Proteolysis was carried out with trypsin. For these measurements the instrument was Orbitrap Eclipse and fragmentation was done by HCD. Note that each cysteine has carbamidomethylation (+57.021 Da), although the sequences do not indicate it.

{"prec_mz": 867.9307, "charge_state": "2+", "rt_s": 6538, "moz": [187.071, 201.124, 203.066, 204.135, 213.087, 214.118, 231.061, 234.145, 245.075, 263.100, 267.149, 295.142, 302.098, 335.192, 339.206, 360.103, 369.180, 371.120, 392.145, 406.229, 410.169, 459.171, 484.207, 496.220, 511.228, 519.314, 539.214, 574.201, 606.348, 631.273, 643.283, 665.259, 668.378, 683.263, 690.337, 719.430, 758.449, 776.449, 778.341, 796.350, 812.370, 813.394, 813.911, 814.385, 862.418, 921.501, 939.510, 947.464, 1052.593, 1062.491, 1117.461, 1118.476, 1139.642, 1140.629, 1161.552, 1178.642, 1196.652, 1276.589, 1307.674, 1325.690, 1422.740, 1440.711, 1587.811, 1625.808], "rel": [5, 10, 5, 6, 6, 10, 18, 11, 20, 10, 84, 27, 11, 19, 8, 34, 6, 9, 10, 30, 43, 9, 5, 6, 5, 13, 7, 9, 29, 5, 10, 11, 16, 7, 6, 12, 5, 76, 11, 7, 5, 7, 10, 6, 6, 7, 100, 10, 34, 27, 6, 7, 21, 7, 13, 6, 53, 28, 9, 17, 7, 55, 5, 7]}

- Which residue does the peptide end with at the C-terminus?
  Lysine (K)

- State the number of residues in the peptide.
  16 residues long.

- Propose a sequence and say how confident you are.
  FFDEGSLYGLSIATSK
Probability: 99%

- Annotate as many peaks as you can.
  187.071 [int(EG)], 201.124 [int(SL)], 234.145 [y2], 245.075 [int(DE)], 263.100 [int(FD)], 267.149 [a2], 295.142 [b2], 302.098 [int(DEG)], 335.192 [y3], 392.145 [int(FDE)], 406.229 [y4], 410.169 [b3], 519.314 [y5], 539.214 [b4], 606.348 [y6], 665.259 [b6-H2O], 683.263 [b6], 719.430 [y7], 758.449 [y8-H2O], 776.449 [y8], 778.341 [b7-H2O], 796.350 [b7], 921.501 [y9-H2O], 939.510 [y9], 1052.593 [y10], 1139.642 [y11], 1178.642 [y12-H2O], 1196.652 [y12], 1307.674 [y13-H2O], 1325.690 [y13], 1440.711 [y14], 1587.811 [y15]

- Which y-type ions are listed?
  y2, y3, y4, y5, y6, y7, y8, y9, y10, y11, y12, y13, y14 and y15.

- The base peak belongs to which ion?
  Identity of m/z 939.510: y9 - the last 9 residues (YGLSIATSK), charge 1+.

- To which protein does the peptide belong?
  U3 small nucleolar RNA-associated protein 18 homolog (Utp18, A0A9J7JTS5), residues 435 to 450 (not unique: other genes encoding it, 3).